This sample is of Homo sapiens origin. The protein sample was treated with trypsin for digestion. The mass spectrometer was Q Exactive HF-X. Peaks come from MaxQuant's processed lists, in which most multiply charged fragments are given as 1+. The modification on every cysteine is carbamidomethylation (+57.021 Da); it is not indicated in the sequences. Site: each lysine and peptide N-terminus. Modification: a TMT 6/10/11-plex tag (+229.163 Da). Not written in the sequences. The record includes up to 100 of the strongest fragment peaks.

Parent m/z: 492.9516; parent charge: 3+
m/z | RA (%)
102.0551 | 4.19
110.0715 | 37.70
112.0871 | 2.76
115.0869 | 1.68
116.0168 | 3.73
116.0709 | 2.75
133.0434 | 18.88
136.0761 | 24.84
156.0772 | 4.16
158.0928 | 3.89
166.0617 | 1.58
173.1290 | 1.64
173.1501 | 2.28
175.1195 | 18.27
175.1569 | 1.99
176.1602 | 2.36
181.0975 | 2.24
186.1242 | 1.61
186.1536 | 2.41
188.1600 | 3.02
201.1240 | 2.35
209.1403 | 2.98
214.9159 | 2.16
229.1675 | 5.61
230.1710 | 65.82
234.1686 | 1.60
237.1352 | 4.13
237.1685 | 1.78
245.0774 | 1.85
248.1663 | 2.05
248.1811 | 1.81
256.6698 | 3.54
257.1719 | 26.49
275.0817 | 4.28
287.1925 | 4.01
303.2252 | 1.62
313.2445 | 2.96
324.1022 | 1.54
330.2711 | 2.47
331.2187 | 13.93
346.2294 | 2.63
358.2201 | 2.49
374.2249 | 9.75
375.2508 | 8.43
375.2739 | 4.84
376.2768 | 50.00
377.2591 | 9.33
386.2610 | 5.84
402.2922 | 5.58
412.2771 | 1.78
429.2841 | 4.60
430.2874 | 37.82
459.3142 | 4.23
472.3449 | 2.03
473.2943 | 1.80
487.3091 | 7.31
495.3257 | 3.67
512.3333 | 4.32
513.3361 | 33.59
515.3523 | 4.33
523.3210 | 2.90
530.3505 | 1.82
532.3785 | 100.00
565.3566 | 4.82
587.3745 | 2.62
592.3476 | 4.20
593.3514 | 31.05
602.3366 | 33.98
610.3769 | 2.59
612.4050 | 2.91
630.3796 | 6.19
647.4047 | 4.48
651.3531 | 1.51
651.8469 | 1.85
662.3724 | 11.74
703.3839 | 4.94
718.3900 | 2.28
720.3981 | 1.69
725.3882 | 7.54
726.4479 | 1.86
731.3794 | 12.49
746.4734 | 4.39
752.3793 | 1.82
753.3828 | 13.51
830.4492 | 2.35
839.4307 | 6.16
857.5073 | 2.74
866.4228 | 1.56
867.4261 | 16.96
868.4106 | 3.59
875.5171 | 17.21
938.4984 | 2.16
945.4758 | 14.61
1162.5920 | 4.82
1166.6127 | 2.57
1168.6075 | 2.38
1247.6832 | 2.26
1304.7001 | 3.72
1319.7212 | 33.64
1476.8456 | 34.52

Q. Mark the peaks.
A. 175.12: y1 +R; 532.38: y2 +K; 647.40: y3 +D; 746.47: y4 +V; 875.52: y5 +E; 287.19: b1 +G; 374.22: b2 +S; 487.31: b3 +I; 602.34: b4 +D; 731.38: b5 +E; 830.45: b6 +V; 945.48: b7 +D; 158.09: y1-NH3; 515.35: y2-NH3; 630.38: y3-NH3; 857.51: y5-H2O; 346.23: a2; 459.31: a3; 703.38: a5; 1476.85: prec; 102.06: immonium E; 112.09: immonium R-NH3; 230.17: cleaved tag

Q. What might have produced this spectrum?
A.
- GSIDEVDKR - firm, 99%